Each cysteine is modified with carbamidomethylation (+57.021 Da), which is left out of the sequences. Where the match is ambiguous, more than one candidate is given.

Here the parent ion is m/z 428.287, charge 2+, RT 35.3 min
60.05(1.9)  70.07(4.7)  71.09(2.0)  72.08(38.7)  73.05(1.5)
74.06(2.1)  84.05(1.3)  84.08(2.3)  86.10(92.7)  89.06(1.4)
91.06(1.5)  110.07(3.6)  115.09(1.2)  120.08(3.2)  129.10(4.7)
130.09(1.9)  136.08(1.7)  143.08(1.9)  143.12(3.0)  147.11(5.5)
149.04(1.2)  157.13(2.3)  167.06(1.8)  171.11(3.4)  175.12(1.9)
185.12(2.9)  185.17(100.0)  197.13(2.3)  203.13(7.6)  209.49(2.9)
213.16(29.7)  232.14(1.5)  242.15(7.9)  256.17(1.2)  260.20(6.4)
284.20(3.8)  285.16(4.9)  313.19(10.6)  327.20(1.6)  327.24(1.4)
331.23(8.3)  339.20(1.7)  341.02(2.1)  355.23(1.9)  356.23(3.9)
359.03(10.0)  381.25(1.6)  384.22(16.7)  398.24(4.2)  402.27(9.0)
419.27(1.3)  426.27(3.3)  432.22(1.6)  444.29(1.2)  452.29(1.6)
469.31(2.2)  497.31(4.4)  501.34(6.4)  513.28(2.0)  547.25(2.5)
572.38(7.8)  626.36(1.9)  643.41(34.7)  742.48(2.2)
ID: LVAAVAALK
Certainty: 99%
Theoretical neutral mass: 854.5589 Da
Matched intensity: 77%
Bonds covered: 8 of 8
Protein: NADP-dependent succinate-semialdehyde dehydrogenase I (gabD3, Q0K100)
Position in protein: 308-316
Order taken from the database: none
Identified fragments: immonium V at 72.08, immonium K-NH3 at 84.08, immonium L/I at 86.10, int. AA-CO at 115.09, y1-H2O at 129.10, y1-NH3 at 130.09, int. AA at 143.08, int. VA-CO at 143.12, y1 at 147.11, int. VA at 171.11, a2 at 185.17, b2 at 213.16, int. VAA at 242.15, int. AAL at 256.17, y2 at 260.20, b3 at 284.20, int. AAVA at 313.19, a4 at 327.24, y3 at 331.23, b4 at 355.23, y4 at 402.27, y5 at 501.34, y6 at 572.38, y7 at 643.41, y8 at 742.48

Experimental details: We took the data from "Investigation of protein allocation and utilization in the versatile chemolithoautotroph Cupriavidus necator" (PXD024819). The biological material was derived from Cupriavidus necator H16. The sample: strain: H16 (DSM 428); genome: GCA_000009285.2; material: whole cells; setting: chemostat steady state; medium: minimal medium, ammonium limitation (fructose carbon source); dilution rate: 0.25 per hour. Digestion: trypsin. The spectra come from Q Exactive HF, and fragmentation was by HCD.